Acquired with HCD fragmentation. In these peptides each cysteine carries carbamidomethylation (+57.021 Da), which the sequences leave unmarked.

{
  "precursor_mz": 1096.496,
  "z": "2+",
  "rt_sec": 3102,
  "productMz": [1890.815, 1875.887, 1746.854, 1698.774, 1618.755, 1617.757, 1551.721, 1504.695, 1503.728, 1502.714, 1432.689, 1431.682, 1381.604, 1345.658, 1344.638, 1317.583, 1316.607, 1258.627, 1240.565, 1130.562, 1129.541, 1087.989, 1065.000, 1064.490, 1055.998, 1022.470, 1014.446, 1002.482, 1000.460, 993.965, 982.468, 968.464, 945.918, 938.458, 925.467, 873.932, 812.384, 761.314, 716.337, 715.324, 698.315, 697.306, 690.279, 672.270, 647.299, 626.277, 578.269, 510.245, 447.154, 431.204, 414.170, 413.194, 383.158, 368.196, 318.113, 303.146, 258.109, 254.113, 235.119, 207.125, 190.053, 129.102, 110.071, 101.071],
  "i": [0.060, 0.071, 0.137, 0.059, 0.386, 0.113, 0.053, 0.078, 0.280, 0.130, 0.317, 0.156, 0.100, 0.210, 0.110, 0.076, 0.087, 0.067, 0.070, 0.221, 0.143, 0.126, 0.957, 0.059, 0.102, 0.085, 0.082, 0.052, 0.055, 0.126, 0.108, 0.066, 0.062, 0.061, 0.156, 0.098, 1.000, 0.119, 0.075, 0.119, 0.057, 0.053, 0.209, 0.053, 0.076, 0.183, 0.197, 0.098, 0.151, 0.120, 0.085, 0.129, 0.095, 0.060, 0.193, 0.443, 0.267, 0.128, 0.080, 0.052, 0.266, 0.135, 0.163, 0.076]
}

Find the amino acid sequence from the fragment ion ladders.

Converting the precursor at m/z 1096.496 (2+) to neutral mass gives 2190.977 Da.

We read the y series from the C-terminus, starting from water plus a proton (19.018):
y2 303.146: +284.128 = maybe F + H; order not shown
y3 431.204: +128.058 = Q
y4 578.269: +147.065 = F
y5 715.324: +137.055 = H
y6 812.384: +97.060 = P
y7 925.467: +113.083 = L/I
y9 1129.541: +204.074 = maybe F + G, or G + M(+15.99); order not shown
y11 1344.638: +215.097 = maybe N + T, or Q + S; order not shown
y12 1431.682: +87.044 = S
y13 1502.714: +71.032 = A
y14 1617.757: +115.043 = D
Last y ion to MH+: 574.23 = a gap of unknown composition

b ions: N-terminus first, starting mass one proton (1.007):
b1 190.053: +189.046 = M(+15.99) with the terminal +42.01
b2 318.113: +128.060 = Q
b3 447.154: +129.041 = E
b5 690.279: +243.125 = maybe D + K, or R + S; order not shown
b6 761.314: +71.035 = A

The complement of y 1617.757 lies 128.08 from b 447.154: K

From these steps alone: (ac)-M(ox)QEKDAS<gap 215.097><gap 204.074>LPHFQ<gap 284.128>. Read L as L or I.

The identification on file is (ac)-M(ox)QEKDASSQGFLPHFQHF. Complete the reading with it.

215.097: SQ, 215.091 by calculation
204.074: GF, 204.090 by calculation
284.128: HF, 284.127 by calculation
Peptide mass: 2190.979 Da (calculated).

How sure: firm
Interpreted peaks: 101.071 Imm-Q, 110.071 Imm-H, 190.053 b1, 207.125 PH-CO internal, 235.119 PH internal, 254.113 b2-CH4SO, 258.109 QE internal, 303.146 y2, 318.113 b2, 383.158 b3-CH4SO, 413.194 y3-H2O, 414.170 y3-NH3, 431.204 y3, 447.154 b3, 510.245 PHFQ internal, 578.269 y4, 626.277 b5-CH4SO, 672.270 b5-H2O, 690.279 b5, 698.315 y5-NH3, 715.324 y5, 716.337 y12++, 761.314 b6, 812.384 y6, 925.467 y7, 1087.989 p-NH3++, 1129.541 y9, 1316.607 b12-CH4SO, 1344.638 y11, 1431.682 y12, 1502.714 y13, 1617.757 y14